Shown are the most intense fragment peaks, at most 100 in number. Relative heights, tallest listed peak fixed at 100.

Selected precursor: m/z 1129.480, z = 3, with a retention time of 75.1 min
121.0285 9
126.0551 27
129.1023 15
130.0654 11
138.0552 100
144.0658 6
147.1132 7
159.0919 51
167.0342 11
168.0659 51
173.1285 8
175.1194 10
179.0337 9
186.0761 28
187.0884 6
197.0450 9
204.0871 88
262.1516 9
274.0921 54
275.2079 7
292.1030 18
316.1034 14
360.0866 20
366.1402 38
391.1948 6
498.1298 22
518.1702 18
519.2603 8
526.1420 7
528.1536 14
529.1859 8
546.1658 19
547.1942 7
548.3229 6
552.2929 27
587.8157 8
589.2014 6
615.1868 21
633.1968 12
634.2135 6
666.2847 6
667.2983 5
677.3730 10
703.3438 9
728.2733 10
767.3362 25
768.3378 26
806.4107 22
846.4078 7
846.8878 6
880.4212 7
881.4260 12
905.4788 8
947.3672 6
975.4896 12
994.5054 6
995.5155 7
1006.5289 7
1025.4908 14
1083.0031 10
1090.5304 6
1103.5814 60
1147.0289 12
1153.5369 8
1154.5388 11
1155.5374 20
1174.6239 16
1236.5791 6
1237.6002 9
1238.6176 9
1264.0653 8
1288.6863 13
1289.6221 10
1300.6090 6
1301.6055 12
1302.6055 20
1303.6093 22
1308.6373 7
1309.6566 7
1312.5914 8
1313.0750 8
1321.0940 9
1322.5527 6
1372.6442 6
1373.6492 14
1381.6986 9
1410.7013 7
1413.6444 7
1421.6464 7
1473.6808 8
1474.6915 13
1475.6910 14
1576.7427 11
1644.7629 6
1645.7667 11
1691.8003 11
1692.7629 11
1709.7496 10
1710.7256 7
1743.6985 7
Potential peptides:
1. C[Pyro-carbamidomethyl]DTWSINSM[Oxidation]GADGTTVDC[Carbamidomethyl]QNAPTVEEC[Carbamidomethyl]LKK (confidence 70%)
2. none of these (confidence 30%)
Neutral mass: 3385.418 Da
Labelled peaks:
ion	m/z
y1 +K	147.1132
y2 +K	275.2079
y4 +C[Carbamidomethyl]L	548.3229
y5 +E	677.3730
y6 +E	806.4107
y7 +V	905.4788
y8 +T	1006.5289
y9 +P	1103.5814
y9++	552.2929
y10 +A	1174.6239
y10++	587.8157
y13 +C[Carbamidomethyl]QN	1576.7427
y14 +D	1691.8003
y18++	1025.4908
y19++ +D	1083.0031
y21++ +GA	1147.0289
y23++ +SM[Oxidation]	1264.0653
y24++ +N	1321.0940
b3 +C[Pyro-carbamidomethyl]DT	360.0866
b4 +W	546.1658
b5 +S	633.1968
b8 +INS	947.3672
y1-H2O	129.1023
y24-NH3++	1312.5914
b4-H2O	528.1536
b5-H2O	615.1868
b6-H2O	728.2733
a4	518.1702
immonium W	159.0919

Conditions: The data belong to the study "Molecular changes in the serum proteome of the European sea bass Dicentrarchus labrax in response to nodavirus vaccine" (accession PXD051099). Derived from Dicentrarchus labrax. Recorded for this sample: material: blood serum. Protease for the digest: trypsin. Instrument of acquisition: Orbitrap Exploris 480.